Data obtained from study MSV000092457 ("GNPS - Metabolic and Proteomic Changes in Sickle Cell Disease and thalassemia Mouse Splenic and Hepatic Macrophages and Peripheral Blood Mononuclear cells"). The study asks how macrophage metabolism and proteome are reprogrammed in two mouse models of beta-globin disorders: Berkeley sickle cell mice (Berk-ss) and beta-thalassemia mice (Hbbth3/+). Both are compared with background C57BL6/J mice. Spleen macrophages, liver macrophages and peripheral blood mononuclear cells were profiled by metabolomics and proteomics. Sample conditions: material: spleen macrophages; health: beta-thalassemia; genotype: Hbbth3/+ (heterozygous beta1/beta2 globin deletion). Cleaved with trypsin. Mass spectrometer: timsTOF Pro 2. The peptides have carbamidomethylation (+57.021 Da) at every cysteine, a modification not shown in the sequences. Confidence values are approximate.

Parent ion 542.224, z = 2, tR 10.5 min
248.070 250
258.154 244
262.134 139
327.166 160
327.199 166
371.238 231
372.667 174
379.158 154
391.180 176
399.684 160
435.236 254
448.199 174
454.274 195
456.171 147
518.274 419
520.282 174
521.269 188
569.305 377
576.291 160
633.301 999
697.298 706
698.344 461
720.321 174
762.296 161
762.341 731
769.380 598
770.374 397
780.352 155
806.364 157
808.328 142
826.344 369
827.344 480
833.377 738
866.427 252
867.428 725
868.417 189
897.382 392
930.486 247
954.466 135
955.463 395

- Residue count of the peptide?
  The peptide has 9 residues.

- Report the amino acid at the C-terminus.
  Residue: arginine (R).

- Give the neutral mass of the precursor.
  1082.433 Da, which is the difference m/z − 1.00728 multiplied by 2.

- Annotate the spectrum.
  - 435.236: y3 +LM[Oxidation]R
- 697.298: y5 +DM[Oxidation]
- 826.344: y6 +E
- 897.382: y7 +A
- 762.296: b7
- 258.154: y2-CH4SO
- 371.238: y3-CH4SO
- 518.274: y4-CH4SO
- 633.301: y5-CH4SO
- 762.341: y6-CH4SO
- 808.328: y6-H2O
- 833.377: y7-CH4SO

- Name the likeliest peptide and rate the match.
  * GEAEDM[Oxidation]LM[Oxidation]R (0.99)

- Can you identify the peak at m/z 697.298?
  The annotation at m/z 697.298 is y5, which stands for the last 5 residues (DMLMR), charge 1+.

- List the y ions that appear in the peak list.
  y3, y5, y6 and y7.

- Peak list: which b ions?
  b7.

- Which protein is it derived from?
  1-phosphatidylinositol 4,5-bisphosphate phosphodiesterase gamma-2 (Plcg2, Q8CIH5), residues 654 to 662.